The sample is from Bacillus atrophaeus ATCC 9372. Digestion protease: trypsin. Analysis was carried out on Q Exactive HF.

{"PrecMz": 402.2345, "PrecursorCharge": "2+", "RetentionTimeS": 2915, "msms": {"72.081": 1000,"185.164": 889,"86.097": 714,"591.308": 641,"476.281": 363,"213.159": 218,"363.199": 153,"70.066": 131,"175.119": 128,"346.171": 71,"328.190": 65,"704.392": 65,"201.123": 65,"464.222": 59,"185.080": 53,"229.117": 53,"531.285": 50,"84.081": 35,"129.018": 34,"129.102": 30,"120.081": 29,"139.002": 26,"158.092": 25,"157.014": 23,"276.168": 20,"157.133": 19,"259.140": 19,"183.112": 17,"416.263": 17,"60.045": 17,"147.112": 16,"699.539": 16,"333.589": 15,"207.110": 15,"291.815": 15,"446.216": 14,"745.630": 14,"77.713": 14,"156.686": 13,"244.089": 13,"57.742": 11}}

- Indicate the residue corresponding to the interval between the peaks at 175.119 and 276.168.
  Difference 101.049, in line with threonine (T) (residue mass 101.048).

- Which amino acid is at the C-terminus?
  The residue is arginine (R).

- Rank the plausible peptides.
  1) VLDISTR	secure

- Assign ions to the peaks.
  60.045: imm. S, 72.081: imm. V, 86.097: imm. L/I, 158.092: y1-NH3, 175.119: y1, 183.112: IS-H2O internal, 185.164: a2, 201.123: IS internal, 213.159: b2, 229.117: LD internal, 259.140: y2-NH3, 276.168: y2, 328.190: b3, 346.171: y3-NH3, 363.199: y3, 476.281: y4, 591.308: y5, 704.392: y6